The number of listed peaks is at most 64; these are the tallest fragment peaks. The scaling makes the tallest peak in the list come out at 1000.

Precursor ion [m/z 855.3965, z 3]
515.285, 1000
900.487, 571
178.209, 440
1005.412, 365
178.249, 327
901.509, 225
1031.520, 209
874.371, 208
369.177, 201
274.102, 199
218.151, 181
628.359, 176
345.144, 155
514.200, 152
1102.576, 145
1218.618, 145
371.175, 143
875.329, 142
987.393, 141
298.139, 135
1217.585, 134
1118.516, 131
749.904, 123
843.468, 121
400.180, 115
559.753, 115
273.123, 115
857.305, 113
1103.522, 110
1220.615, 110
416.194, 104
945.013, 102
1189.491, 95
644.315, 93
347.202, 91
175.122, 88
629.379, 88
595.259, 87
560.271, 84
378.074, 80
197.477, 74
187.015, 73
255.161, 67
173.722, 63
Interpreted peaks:
218.151	y2 +AK
515.285	y5 +PAE
628.359	y6 +L
843.468	y8 +SQ
900.487	y9 +G
1031.520	y10 +M
1102.576	y11 +A
1217.585	y12 +D
416.194	b4
644.315	b6 +DI
874.371	b8 +DD
1005.412	b9 +M
1118.516	b10 +L
514.200	b5-NH3
987.393	b9-H2O
273.123	GSQ internal
345.144	ASAD internal
369.177	PAEA internal
First choice: QMGVDIDDMLASADAMGSQLPAEAK
Conf.: 0.99
Mods: none
Calculated mass: 2563.1604 Da
Bond coverage: 13 of 24
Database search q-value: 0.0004
Protein: Uncharacterized protein (I4F81_010888, A0ACC3CDQ0)
Position in protein: 639-663
Neutral mass: 2563.168 Da

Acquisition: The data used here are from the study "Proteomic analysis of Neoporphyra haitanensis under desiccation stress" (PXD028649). Organism: Pyropia haitanensis. Conditions of this sample: material: thalli; treatment: desiccation to 5% relative water content. The protease here was trypsin. Fragmentation by HCD; spectra measured on Orbitrap Fusion Lumos.